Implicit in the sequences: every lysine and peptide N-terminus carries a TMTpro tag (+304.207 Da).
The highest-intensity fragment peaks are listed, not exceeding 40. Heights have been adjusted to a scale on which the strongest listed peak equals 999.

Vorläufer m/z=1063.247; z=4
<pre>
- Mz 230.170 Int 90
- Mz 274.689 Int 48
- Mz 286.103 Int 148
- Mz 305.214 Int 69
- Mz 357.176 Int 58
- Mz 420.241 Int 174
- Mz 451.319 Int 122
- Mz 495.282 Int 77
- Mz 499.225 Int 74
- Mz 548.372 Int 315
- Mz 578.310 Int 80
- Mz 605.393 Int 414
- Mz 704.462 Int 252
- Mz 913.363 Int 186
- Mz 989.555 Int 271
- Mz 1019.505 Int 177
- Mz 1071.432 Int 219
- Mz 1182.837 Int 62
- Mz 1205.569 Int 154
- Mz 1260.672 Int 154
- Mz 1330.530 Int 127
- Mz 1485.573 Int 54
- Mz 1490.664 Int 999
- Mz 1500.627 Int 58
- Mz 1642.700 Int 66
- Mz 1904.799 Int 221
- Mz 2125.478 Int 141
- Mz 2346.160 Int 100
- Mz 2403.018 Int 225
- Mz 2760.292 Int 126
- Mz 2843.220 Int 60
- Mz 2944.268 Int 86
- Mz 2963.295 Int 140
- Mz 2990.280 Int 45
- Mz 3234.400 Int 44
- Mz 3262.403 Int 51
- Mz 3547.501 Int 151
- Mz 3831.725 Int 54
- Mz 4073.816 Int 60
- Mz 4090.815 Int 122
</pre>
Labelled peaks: y(1)+ +K = 451.319; y(2)+ +P = 548.372; y(2)++ = 274.689; y(3)+ +G = 605.393; y(4)+ +V = 704.462; y(7)+ +P(+15.99)GD = 989.555; y(7)++ = 495.282; y(10)+ +P(+15.99)GT = 1260.672; y(21)+ = 2346.160; y(25)+ = 2760.292; b(1)+ +D = 420.241; b(3)+ +GT = 578.310; b(7)+ = 1019.505; b(9)+ +GE = 1205.569; b(12)+ +P(+15.99)GD = 1490.664; b(16)+ = 1904.799; b(21)+ = 2403.018; b(26)+ = 2843.220; b(27)+ +F = 2990.280; b(33)+++ = 1182.837; p++ = 2125.478; P(+15.99)GD internal = 286.103; P(+15.99)GRDG internal = 499.225; cleaved tag = 305.214
ID: DGTP(+15.99)GRDGEP(+15.99)GDP(+15.99)GEDGRP(+15.99)GDTGPQGFP(+15.99)GTP(+15.99)GDVGPK
Estimated confidence: outside chance, 35%
Could also be: nothing close
Observed mass: 4248.959 Da

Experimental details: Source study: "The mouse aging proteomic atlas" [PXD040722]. The sample analysed here came from Mus musculus. The sample: strain: C57BL/6J; genotype: wild type; mixed in run: ages 6, 15, 24 and 30 months. Protein cleavage by trypsin. MS instrument: Orbitrap Fusion Lumos.